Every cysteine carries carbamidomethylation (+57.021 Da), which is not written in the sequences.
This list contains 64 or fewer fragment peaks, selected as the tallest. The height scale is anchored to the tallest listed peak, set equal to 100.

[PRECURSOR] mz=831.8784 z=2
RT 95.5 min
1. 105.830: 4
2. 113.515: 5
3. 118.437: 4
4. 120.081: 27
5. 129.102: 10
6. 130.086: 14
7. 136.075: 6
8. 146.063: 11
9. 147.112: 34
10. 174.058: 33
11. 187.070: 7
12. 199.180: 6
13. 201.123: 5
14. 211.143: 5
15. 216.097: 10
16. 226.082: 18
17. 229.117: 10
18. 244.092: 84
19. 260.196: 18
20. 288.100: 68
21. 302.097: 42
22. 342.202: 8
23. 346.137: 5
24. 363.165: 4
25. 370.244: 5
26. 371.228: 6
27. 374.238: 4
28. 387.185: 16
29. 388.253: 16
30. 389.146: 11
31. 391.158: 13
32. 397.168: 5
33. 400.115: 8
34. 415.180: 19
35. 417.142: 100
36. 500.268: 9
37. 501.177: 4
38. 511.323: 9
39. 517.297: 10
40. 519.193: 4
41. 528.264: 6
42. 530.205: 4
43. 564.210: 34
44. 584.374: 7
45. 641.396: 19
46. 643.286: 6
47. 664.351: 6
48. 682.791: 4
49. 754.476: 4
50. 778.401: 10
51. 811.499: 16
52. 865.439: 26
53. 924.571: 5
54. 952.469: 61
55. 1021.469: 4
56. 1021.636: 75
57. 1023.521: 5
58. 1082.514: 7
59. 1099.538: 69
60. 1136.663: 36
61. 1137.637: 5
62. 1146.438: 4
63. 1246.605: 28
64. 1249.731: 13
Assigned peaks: 120.081 (imm F), 129.102 (y1-H2O), 130.086 (y1-NH3), 146.063 (a1), 147.112 (y1), 174.058 (b1), 216.097 (int NE-CO), 226.082 (int NE-H2O), 244.092 (int NE), 260.196 (y2), 288.100 (b2), 370.244 (y3-H2O), 371.228 (y3-NH3), 388.253 (y3), 389.146 (a3), 391.158 (int NEF), 400.115 (b3-NH3), 417.142 (b3), 500.268 (y4-NH3), 517.297 (y4), 564.210 (b4), 778.401 (y6), 865.439 (y7), 952.469 (y8), 1082.514 (y9-NH3), 1099.538 (y9), 1246.605 (y10)
Top candidate: [Acetyl]-MNEFFSSNFEQIK, very strong, 99%
Modifications: acetylation on the N-terminus | Monoisotopic mass: 1661.7396 Da | Mass error: +1.6 ppm | Explained intensity: 65% | Cleavages seen: 11 of 12 | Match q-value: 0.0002
Apparently also in the isolation window: GEDLLDPLGLGPINLK, charge 2, m/z 832.47; its peaks: 187.070 (b2), 302.097 (b3), 374.238 (y3), 415.180 (b4), 528.264 (b5), 584.374 (y5), 641.396 (y6), 643.286 (b6), 754.476 (y7), 811.499 (y8), 1021.636 (y10), 1136.663 (y11)

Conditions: The sample was taken from Marchantia polymorpha. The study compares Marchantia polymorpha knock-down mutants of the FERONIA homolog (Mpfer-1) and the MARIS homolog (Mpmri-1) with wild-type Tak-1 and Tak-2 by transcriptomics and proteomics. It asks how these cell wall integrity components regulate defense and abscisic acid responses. Sample details: run type: fraction series; material: thallus with rhizoids; pooled conditions: Tak-1, Tak-2, Mpfer-1, Mpmri-1; extract: strong cation exchange fractionation; fraction: SCX fraction 5. Enzymatic digestion was performed using trypsin. The fragmentation method was HCD, and the measurements were made on Q Exactive Plus.